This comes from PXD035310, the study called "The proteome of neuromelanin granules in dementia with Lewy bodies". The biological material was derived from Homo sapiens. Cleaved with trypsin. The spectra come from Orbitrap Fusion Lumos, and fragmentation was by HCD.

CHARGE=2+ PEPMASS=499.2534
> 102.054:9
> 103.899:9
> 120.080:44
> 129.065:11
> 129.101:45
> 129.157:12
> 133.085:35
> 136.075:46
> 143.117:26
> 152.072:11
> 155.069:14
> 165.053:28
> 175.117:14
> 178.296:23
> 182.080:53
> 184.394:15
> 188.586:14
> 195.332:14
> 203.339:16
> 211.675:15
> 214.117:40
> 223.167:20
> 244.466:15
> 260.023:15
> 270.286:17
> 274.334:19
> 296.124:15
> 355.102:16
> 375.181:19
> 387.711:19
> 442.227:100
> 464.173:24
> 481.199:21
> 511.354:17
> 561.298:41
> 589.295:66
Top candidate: (cam)-VGIDFLNY
Probability correct: 75%
Also possible: -
Marked peaks:
b4 442.227
b5 589.295
y1 182.080
immonium Y 136.075
a1 129.101
immonium F 120.080
a5 561.298
b2 214.117
y2 296.124